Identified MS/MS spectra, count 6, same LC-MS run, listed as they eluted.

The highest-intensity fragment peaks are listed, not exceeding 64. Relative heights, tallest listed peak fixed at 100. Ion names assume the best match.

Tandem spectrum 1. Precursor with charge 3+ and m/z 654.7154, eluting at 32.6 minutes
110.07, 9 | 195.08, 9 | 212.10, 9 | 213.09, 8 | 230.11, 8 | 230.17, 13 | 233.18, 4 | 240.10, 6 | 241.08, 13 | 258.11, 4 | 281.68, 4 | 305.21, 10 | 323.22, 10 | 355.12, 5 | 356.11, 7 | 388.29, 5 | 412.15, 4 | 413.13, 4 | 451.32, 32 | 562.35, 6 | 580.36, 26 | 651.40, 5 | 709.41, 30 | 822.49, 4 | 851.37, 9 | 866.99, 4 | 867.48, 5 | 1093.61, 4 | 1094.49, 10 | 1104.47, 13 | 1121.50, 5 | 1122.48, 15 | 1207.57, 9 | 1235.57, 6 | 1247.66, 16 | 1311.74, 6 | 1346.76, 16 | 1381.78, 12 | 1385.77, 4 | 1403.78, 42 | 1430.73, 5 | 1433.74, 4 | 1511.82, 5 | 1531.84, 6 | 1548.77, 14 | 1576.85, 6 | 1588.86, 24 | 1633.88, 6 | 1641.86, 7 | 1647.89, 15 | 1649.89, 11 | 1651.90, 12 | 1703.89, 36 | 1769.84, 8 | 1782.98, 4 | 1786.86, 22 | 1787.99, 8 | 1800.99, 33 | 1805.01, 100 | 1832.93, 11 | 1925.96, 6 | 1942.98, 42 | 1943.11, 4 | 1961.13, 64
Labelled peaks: 281.68 y2-H2O 2+, 305.21 whole tag, 451.32 y1, 562.35 y2-H2O, 580.36 y2, 651.40 y3, 867.48 y5, 1311.74 b6, 1511.82 b8
Candidate: [+304.2071]-TK[+304.2071]QESEAEK[+304.2071] (very likely)
Modifications: a TMTpro tag on the N-terminus, a TMTpro tag on K2 and a TMTpro tag on K9 | Monoisotopic mass: 1961.1251 Da | Explained intensity: 11% | Cleavages seen: 4 of 8 | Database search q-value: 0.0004

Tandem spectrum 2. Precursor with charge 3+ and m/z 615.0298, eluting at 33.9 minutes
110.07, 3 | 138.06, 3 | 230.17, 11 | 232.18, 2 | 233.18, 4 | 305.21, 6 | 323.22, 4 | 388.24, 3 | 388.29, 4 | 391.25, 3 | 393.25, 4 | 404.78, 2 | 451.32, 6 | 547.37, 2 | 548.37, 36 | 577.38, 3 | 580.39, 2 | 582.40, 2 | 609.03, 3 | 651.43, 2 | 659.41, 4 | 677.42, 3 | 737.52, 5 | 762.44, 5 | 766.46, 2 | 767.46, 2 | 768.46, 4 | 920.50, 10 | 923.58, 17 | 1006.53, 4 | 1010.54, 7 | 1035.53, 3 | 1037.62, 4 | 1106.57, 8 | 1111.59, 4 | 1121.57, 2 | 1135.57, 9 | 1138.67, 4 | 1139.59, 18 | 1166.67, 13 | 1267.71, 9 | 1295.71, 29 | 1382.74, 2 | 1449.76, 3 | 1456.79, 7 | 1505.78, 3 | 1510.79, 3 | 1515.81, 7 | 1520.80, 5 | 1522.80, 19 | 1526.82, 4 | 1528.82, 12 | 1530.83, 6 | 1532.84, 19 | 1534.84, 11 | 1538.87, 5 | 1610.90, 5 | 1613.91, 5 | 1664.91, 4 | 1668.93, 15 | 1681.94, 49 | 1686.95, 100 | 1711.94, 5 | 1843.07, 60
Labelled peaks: 305.21 whole tag, 404.78 b2 2+, 451.32 y1, 548.37 y2, 609.03 precursor-H2O 3+, 659.41 y3-H2O, 677.42 y3, 737.52 b1, 920.50 y5, 923.58 b3, 1035.53 y6, 1037.62 b4, 1106.57 y7, 1138.67 a5, 1166.67 b5, 1267.71 a6, 1295.71 b6, 1843.07 precursor
Candidate: [+304.2071]-K[+304.2071]ADNEEPK[+304.2071] (near certain)
Modifications: a TMTpro tag on the N-terminus, a TMTpro tag on K1 and a TMTpro tag on K8 | Monoisotopic mass: 1842.0669 Da | Explained intensity: 36% | Cleavages seen: 7 of 7 | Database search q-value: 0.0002

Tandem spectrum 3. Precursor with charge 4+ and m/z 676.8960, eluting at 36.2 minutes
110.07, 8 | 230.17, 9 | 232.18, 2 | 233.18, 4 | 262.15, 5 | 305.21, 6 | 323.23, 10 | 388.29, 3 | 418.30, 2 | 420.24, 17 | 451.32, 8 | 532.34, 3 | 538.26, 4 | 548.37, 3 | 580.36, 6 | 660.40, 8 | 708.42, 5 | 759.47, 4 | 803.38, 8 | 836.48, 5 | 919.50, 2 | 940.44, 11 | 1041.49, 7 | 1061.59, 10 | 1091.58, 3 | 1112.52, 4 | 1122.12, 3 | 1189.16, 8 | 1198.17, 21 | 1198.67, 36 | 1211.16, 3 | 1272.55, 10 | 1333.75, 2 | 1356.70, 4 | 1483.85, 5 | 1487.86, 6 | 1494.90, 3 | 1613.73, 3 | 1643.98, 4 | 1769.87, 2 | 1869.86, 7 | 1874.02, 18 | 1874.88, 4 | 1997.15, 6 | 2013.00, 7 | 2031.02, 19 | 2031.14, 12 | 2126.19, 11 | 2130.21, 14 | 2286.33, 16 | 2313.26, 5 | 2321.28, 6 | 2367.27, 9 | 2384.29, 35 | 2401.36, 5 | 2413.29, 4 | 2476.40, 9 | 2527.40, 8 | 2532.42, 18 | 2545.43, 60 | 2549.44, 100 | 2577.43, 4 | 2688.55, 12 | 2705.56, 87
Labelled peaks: 305.21 whole tag, 420.24 b1, 451.32 y1, 580.36 y2, 708.42 y3, 836.48 y4, 1061.59 y6, 1643.98 b6, 1997.15 b9
Candidate: [+304.2071]-DTK[+304.2071]EEK[+304.2071]PQQQEK[+304.2071] (very likely)
Modifications: a TMTpro tag on the N-terminus, a TMTpro tag on K3, a TMTpro tag on K6 and a TMTpro tag on K12 | Monoisotopic mass: 2703.5549 Da | Explained intensity: 9% | Cleavages seen: 6 of 11 | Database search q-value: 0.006

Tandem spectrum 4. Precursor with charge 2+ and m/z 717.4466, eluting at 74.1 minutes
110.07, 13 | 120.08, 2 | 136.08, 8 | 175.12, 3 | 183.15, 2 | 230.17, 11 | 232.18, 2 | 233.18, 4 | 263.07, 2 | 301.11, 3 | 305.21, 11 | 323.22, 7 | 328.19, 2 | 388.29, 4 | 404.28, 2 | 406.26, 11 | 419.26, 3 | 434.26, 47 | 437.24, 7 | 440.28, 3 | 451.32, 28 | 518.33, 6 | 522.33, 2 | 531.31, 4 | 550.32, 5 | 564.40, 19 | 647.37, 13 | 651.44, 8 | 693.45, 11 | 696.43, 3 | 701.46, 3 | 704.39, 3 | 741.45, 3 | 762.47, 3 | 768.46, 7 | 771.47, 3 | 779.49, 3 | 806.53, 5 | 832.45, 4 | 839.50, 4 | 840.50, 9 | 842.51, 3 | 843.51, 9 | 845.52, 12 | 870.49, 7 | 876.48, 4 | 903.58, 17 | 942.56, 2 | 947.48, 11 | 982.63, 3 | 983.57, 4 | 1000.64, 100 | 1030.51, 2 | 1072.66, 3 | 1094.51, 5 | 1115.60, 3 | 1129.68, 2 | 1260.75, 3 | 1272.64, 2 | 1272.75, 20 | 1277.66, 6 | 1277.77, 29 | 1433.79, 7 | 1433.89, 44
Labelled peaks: 305.21 whole tag, 406.26 a1, 434.26 b1, 437.24 internal PPLE, 451.32 y1, 531.31 b2, 550.32 internal PPLEL, 564.40 y2, 693.45 y3, 741.45 b4, 806.53 y4, 870.49 b5, 903.58 y5, 982.63 y6-H2O, 983.57 b6, 1000.64 y6, 1433.89 precursor
Candidate: [+304.2071]-EPPLELK[+304.2071] (near certain)
Modifications: a TMTpro tag on the N-terminus and a TMTpro tag on K7 | Monoisotopic mass: 1432.8787 Da | Explained intensity: 55% | Cleavages seen: 6 of 6 | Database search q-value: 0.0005

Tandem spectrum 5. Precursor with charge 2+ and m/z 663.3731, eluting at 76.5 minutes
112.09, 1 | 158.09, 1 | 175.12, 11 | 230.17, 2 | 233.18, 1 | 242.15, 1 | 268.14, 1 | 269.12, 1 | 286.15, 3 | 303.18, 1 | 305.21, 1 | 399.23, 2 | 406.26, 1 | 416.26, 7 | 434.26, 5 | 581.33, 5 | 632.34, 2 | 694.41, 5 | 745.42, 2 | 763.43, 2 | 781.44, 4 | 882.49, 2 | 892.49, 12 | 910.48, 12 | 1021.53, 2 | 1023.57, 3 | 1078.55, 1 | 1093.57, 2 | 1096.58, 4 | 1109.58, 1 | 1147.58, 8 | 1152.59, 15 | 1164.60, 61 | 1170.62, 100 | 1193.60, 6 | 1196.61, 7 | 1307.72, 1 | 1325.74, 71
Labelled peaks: 112.09 Imm-R-NH3, 158.09 y1-NH3, 175.12 y1, 286.15 y2-NH3, 303.18 y2, 305.21 whole tag, 399.23 y3-NH3, 406.26 a1, 416.26 y3, 434.26 b1, 581.33 b2, 632.34 y5, 694.41 b3, 745.42 y6, 763.43 b4-H2O, 781.44 b4, 882.49 a5, 892.49 y7, 910.48 b5, 1023.57 b6, 1325.74 precursor
Candidate: [+304.2071]-EFLSELQR (near certain)
Modifications: a TMTpro tag on the N-terminus | Monoisotopic mass: 1324.7312 Da | Explained intensity: 42% | Cleavages seen: 7 of 7 | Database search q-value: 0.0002

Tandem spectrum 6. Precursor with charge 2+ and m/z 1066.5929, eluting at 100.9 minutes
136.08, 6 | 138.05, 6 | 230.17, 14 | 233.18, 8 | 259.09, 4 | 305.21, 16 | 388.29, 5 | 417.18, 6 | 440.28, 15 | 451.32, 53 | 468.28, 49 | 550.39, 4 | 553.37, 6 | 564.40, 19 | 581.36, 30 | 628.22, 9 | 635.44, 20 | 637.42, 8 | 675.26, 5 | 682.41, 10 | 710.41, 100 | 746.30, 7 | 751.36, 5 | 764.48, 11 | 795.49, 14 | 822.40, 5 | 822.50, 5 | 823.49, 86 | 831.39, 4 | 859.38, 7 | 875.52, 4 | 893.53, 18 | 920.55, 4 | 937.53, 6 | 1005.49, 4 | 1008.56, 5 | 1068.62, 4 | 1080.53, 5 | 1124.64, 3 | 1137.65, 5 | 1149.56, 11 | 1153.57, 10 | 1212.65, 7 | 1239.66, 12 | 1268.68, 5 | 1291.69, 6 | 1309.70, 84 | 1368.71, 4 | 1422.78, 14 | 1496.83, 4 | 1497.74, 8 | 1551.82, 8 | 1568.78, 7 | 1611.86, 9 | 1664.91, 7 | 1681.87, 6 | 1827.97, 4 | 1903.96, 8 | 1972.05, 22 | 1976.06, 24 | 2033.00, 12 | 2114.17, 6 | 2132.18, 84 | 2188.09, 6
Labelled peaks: 136.08 Imm-Y, 259.09 internal EE, 305.21 whole tag, 417.18 internal PFGD, 440.28 a1, 451.32 y1, 468.28 b1, 553.37 a2, 564.40 y2, 581.36 b2, 635.44 y3, 675.26 internal PFGDEE, 682.41 a3, 710.41 b3, 764.48 y4, 795.49 a4, 823.49 b4, 875.52 y5-H2O, 893.53 y5, 920.55 b5, 1008.56 y6, 1124.64 b7, 1212.65 y8, 1239.66 b8, 1291.69 y9-H2O, 1309.70 y9, 1368.71 b9, 1422.78 y10, 1497.74 b10, 1551.82 y11, 1568.78 b11, 1664.91 y12, 1681.87 b12, 2132.18 precursor
Candidate: [+304.2071]-YIELPFGDEEALK[+304.2071] (near certain)
Modifications: a TMTpro tag on the N-terminus and a TMTpro tag on K13 | Monoisotopic mass: 2131.1698 Da | Explained intensity: 76% | Cleavages seen: 11 of 12 | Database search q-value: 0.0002

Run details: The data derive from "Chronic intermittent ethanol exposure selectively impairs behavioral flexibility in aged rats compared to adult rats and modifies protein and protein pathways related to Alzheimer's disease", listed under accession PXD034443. Sample origin: Rattus norvegicus. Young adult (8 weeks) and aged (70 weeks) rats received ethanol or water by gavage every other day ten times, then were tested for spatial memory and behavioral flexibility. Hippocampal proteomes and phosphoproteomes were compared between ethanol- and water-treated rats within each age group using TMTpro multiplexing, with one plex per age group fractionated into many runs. Sample conditions: material: hippocampus; time: young adult (8 weeks old at start); tmt mix: ethanol gavage and water gavage rats; fraction: 1. The digest was prepared with trypsin. Mass spectrometer used: Q Exactive HF.